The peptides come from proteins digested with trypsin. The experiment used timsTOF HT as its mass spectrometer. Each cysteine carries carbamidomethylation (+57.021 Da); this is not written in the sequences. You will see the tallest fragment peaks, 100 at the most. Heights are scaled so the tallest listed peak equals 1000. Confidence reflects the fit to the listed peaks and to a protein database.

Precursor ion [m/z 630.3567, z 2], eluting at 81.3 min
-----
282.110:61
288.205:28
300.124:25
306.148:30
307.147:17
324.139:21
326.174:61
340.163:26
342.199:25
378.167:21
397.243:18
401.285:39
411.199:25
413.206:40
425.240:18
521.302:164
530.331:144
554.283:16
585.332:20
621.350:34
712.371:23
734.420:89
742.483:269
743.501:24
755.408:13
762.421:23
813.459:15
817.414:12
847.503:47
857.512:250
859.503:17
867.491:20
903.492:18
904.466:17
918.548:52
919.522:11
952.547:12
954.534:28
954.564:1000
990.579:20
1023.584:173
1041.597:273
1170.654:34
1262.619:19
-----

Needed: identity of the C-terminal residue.
Residue: arginine (R).

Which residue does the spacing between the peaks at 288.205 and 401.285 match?
The gap is 113.080, which matches leucine or isoleucine (L/I), residue mass 113.084.

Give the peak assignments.
954.564 → y8
1041.597 → y9
742.483 → y6
857.512 → y7
1023.584 → y9-H2O
521.302 → y9^2
530.331 → y4
326.174 → internal-PDL
413.206 → internal-SPDL
401.285 → y3
1170.654 → y10-H2O
621.350 → precursor-H2O^2
306.148 → b3
288.205 → y2
712.371 → b7-H2O
425.240 → internal-PDLV
554.283 → internal-PDLVE

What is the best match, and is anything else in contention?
{"AFSPDLVEIIR": "99%"}